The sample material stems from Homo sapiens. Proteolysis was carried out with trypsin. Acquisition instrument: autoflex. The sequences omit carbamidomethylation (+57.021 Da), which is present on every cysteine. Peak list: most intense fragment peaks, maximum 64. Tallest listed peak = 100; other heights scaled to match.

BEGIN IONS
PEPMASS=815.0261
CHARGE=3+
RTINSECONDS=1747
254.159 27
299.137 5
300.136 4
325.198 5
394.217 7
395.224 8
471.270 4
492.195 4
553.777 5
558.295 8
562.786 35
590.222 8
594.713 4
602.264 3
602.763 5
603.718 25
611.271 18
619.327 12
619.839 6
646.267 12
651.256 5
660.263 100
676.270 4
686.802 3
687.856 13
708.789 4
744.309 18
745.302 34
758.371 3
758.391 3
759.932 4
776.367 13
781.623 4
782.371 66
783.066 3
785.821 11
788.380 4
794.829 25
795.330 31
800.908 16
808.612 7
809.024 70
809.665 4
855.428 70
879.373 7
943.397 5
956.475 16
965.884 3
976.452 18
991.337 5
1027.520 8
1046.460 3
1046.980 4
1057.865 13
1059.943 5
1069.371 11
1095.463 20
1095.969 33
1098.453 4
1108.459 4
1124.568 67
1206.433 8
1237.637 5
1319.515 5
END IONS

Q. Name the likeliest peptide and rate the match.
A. RPAS[Phospho]PSS[Phospho]PEHLPATPAESPAQR (probable); alternatively RPAS[Phospho]PS[Phospho]SPEHLPATPAESPAQR (outside chance)
Localization is not certain.

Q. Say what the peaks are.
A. 471.270 (y(4)), 558.295 (y(5)), 758.371 (y(7)), 855.428 (y(8)), 956.475 (y(9)), 1027.520 (y(10)), 1124.568 (y(11)), 562.786 (y(11)++), 1237.637 (y(12)), 619.327 (y(12)++), 687.856 (y(13)++), 800.908 (y(15)++), 976.452 (y(18)++), 1059.943 (y(19)++), 1095.463 (y(20)++), 254.159 (b(2)), 325.198 (b(3)), 492.195 (b(4)), 676.270 (b(6)), 1069.371 (b(9)), 1206.433 (b(10)), 603.718 (b(10)++), 1319.515 (b(11)), 660.263 (b(11)++), 708.789 (b(12)++), 744.309 (b(13)++), 794.829 (b(14)++), 943.397 (b(17)++), 553.777 (y(11)-H2O++), 1046.460 (y(20)-H3PO4++), 394.217 (b(4)-H3PO4), 745.302 (b(7)-H3PO4), 1108.459 (b(10)-H3PO4), 594.713 (b(10)-H2O++), 611.271 (b(11)-H3PO4++), 651.256 (b(11)-H2O++), 785.821 (b(14)-H2O++), 782.371 (prec-H3PO4+++), 809.024 (prec-H2O+++), 795.330 (b(14)++ iso1), 1095.969 (y(20)++ iso1)

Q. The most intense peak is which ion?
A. The ion b(11)++ accounts for m/z 660.263: the first 11 residues (RPASPSSPEHL), charge 2+.

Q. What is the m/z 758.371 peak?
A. The ion y(7) gives the peak at m/z 758.371; it corresponds to the last 7 residues (AESPAQR), charge 1+.

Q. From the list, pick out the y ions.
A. y4, y5, y7, y8, y9, y10, y11, y12, y13, y15, y18, y19 and y20.

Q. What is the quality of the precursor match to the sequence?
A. Theory gives m/z 815.0316; the error is then -6.8 ppm.